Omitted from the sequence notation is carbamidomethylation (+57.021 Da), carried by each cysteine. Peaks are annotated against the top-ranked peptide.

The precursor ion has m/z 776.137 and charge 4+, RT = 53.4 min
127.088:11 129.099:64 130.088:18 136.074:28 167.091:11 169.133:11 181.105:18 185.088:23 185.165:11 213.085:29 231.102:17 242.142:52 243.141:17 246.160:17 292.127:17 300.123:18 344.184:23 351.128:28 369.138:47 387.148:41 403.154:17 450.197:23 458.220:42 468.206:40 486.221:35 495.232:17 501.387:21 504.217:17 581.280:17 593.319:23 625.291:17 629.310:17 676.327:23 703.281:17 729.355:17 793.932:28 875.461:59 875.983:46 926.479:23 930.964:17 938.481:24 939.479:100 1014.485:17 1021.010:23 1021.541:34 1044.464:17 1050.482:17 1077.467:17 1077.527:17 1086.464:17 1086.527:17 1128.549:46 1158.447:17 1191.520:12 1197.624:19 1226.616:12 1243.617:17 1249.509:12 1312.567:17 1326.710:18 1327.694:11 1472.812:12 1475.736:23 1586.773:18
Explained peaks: 1472.812: y12, 793.932: y13++ +N, 875.461: y14++ +Y, 939.479: y15++ +Q, 1021.010: y16++ +Y, 1128.549: y18++ +SQ, 231.102: b2 +ET, 130.088: y1-NH3, 930.964: y15-NH3++, 213.085: b2-H2O, 300.123: b3-H2O, 387.148: b4-H2O, 486.221: b5-H2O, 136.074: imm Y
Assignment: ETSSVIQTSQYQYNSLQQERDDLLKK
Reliability: 90%
Other contenders: none found
PTMs: none
Chemical formula: C132H213N37O49
Theoretical neutral mass: 3100.5313 Da
Explained intensity: 30%
Cleavages seen: 7 of 25
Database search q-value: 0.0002
Measured neutral mass: 3100.519 Da
Order not shown by the fragments: E1-T2, S3-T8, S9-Q10, S15-K26

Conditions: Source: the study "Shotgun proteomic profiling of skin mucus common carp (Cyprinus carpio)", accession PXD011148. Taxon: Cyprinus carpio. Mucus solubilized in urea/thiourea/CHAPS lysis buffer, sonicated; 1D SDS-PAGE, silver staining, in-gel trypsin digestion; nano-LC on a 25 cm PepMap C18 column, TripleTOF 5600+ with IDA library runs and SWATH quantification. Recorded for this sample: material: skin mucus; treatment: non-exposed control; group: non-exposed control. Proteolytic enzyme: trypsin. These spectra were measured on TripleTOF 5600.